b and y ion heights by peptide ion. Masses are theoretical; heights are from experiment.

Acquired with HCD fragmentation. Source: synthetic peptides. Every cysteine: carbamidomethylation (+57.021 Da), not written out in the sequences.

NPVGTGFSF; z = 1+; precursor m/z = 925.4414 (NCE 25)
(212.103; 24) <b2>
(253.118; 10) <y2>
(311.171; 68) <b3>
(368.193; 27) <b4>
(400.187; 7) <y3>
(457.208; 4) <y4>
(469.241; 45) <b5>
(526.262; 36) <b6>
(558.256; 16) <y5>
(615.277; 100) <y6>
(673.330; 76) <b7>
(714.346; 35) <y7>
(760.362; 49) <b8>
(811.398; 93) <y8>

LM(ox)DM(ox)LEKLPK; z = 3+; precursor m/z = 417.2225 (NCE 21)
(147.113; 6) <y1>
(243.176; 1) <y4(2+)>
(244.166; 11) <y2>
(261.127; 7) <b2>
(357.250; 3) <y3>
(376.154; 5) <b3>
(437.757; 10) <y7(2+)>
(447.209; 1) <b7(2+)>
(485.345; 7) <y4>
(495.270; 66) <y8(2+)>
(503.751; 4) <b8(2+)>
(523.189; 7) <b4>
(552.277; 3) <b9(2+)>
(568.788; 100) <y9(2+)>
(614.387; 4) <y5>
(636.273; 3) <b5>
(727.471; 1) <y6>
(765.316; 3) <b6>
(893.411; 5) <b7>
(1006.495; 2) <b8>

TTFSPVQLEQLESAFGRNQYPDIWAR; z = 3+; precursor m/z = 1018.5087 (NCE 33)
(175.119; 46) <y1>
(203.103; 31) <b2>
(246.156; 7) <y2>
(432.235; 11) <y3>
(437.203; 11) <b4>
(545.319; 100) <y4>
(660.346; 9) <y5>
(688.347; 15) <y11(2+)>
(757.399; 21) <y6>
(797.400; 10) <y13(2+)>
(840.916; 28) <y14(2+)>
(920.462; 9) <y7>
(1026.008; 21) <y17(2+)>
(1090.530; 46) <y18(2+)>
(1147.072; 30) <y19(2+)>
(1211.101; 18) <y20(2+)>
(1260.635; 12) <y21(2+)>
(1309.161; 33) <y22(2+)>
(1352.677; 15) <y23(2+)>

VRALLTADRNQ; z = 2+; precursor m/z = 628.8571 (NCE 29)
(147.076; 17) <y1>
(256.177; 36) <b2>
(261.119; 12) <y2>
(327.214; 11) <b3>
(417.220; 100) <y3>
(420.751; 2) <b8(2+)>
(440.298; 10) <b4>
(498.801; 65) <b9(2+)>
(532.247; 7) <y4>
(553.382; 20) <b5>
(555.823; 79) <b10(2+)>
(579.323; 10) <y10(2+)>
(603.284; 13) <y5>
(654.430; 10) <b6>
(704.332; 29) <y6>
(725.467; 9) <b7>
(817.416; 16) <y7>
(840.494; 50) <b8>
(930.500; 11) <y8>
(1001.537; 38) <y9>

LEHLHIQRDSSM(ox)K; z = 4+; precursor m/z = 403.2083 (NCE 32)
(147.113; 79) <y1>
(243.134; 17) <b2>
(294.148; 13) <y2>
(315.672; 10) <b5(2+)>
(373.185; 14) <y9(3+)>
(380.193; 65) <b3>
(410.880; 8) <y10(3+)>
(434.203; 25) <y7(2+)>
(436.243; 6) <b7(2+)>
(439.562; 4) <b11(3+)>
(456.566; 67) <y11(3+)>
(468.212; 13) <y4>
(488.574; 3) <b12(3+)>
(490.745; 41) <y8(2+)>
(499.581; 22) <y12(3+)>
(559.275; 100) <y9(2+)>
(583.239; 3) <y5>
(615.817; 58) <y10(2+)>
(630.336; 10) <b5>
(867.399; 18) <y7>
(980.483; 21) <y8>